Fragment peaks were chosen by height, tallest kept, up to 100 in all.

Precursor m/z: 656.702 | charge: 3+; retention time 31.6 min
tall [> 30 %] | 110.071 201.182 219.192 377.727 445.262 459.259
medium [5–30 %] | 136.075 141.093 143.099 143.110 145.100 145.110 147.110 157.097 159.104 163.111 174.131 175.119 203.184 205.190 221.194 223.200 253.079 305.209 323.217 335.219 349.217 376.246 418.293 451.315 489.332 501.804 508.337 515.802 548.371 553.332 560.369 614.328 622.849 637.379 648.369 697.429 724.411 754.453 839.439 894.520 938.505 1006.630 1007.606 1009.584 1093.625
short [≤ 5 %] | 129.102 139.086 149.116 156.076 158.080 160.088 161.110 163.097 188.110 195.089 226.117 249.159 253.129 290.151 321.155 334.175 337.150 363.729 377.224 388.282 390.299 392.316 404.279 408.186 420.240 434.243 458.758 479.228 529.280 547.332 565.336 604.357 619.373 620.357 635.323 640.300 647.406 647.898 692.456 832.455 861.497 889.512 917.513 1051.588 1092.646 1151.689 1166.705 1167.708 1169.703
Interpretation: [iTRAQ8plex]-AIAHGYIVDSEGK[iTRAQ8plex]
Chance of being right: 99%
Modifications: an iTRAQ 8-plex tag on the N-terminus and an iTRAQ 8-plex tag on K13; Elemental formula: C74[13C]14H142N22[15N]2O26; Monoisotopic mass: 1967.0937 Da; Matched intensity: 47%; Bonds covered: 12 of 12; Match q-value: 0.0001; Cleavage: one end was not made by the enzyme; Stretches of unproven order: none
Peak identities: 110.07 Imm-H, 136.08 Imm-Y, 195.09 internal-HG, 334.18 internal-GYI, 349.22 b4++, 376.25 b1, 377.73 b5++, 451.32 y1, 459.26 b6++, 489.33 b2, 508.34 y2, 515.80 b7++, 560.37 b3, 565.34 b8++, 619.37 y3-H2O, 620.36 y3-NH3, 622.85 b9++, 637.38 y3, 697.43 b4, 724.41 y4, 754.45 b5, 839.44 y5, 889.51 a6, 917.51 b6, 938.51 y6, 1051.59 y7

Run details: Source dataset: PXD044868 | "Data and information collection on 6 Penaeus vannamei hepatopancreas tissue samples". Species of origin: Penaeus vannamei. Conditions of this sample: material: hepatopancreas; treatment: white spot syndrome virus infection; time: 12 h post infection. Proteolysis: trypsin. Spectra from Q Exactive HF.